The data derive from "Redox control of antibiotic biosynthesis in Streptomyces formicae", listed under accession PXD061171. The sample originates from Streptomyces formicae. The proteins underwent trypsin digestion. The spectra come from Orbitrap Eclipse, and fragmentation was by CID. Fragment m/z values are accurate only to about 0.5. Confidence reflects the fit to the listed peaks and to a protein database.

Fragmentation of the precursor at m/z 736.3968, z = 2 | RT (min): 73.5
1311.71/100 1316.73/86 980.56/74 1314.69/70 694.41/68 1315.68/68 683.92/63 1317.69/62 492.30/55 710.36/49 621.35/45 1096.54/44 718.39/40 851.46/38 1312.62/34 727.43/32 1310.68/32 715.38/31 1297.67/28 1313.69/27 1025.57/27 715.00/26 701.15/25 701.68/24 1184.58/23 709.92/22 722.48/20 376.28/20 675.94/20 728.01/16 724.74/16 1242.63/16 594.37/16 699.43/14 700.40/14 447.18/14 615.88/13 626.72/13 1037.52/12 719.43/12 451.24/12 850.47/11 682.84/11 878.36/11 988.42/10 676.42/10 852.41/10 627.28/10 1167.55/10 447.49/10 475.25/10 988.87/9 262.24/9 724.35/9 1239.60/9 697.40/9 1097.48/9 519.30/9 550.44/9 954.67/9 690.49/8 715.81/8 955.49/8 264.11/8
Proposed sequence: (tmtpro)-AAFQEEGFLR (99%)
Formula: C61[13C]7H103N15[15N]2O19 | Precursor error: -0.1 ppm | Explained intensity: 35% | Cleavages seen: 9 of 9 | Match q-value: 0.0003
Ion assignments: 376.28 -> b(1); 447.18 -> b(2); 475.25 -> y(4)-NH3; 492.30 -> y(4); 594.37 -> b(3); 621.35 -> y(5); 694.41 -> a(4); 722.48 -> b(4); 727.43 -> p-H2O++; 851.46 -> b(5); 852.41 -> b(5) isotope; 878.36 -> y(7); 980.56 -> b(6); 1025.57 -> y(8); 1037.52 -> b(7); 1096.54 -> y(9); 1097.48 -> y(9) isotope; 1167.55 -> b(8)-NH3; 1184.58 -> b(8); 1297.67 -> b(9)